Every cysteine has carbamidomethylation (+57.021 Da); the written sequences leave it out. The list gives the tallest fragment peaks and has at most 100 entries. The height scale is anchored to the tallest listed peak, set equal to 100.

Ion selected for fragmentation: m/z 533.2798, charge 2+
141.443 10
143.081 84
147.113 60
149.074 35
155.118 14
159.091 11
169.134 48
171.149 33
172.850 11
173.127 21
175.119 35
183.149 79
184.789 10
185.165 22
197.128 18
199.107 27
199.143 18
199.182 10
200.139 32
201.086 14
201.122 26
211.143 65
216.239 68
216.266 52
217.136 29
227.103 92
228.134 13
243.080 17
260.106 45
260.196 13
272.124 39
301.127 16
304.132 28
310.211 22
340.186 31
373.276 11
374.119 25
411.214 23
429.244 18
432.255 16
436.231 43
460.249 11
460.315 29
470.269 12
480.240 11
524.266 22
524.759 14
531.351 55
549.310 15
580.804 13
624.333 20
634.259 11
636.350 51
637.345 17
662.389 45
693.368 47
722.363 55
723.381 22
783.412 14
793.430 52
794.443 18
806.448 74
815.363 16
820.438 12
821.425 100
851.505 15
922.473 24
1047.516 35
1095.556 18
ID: AAEMMASLLK selected as M+1 (0.90)
PTMs: none; Theoretical neutral mass: 1063.5406 Da; Share of listed intensity explained: 21%; Cleavages seen: 8 of 9; Residues the ladder does not order: none
Peak annotations: 143.08 is b(2) | 147.11 is y(1) | 260.20 is y(2) | 272.12 is b(3) | 373.28 is y(3) | 460.32 is y(4) | 524.27 is precursor-NH3^2 | 531.35 is y(5) | 662.39 is y(6) | 793.43 is y(7) | 922.47 is y(8)
Further peaks fit a co-eluting peptide: NLYHSEAFSINFR (3+), giving 175.12 is y(1) | 228.13 is b(2) | 436.23 is y(3) | 549.31 is y(4) | 636.35 is y(5) | 783.41 is y(6) | 815.36 is b(7)

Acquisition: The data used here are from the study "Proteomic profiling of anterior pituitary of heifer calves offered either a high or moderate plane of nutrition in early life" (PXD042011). The sample under study is from Bos taurus. Sample conditions: material: anterior pituitary; time: 21 weeks of age. Cleaved with trypsin. Instrument and fragmentation method: Q Exactive HF, HCD.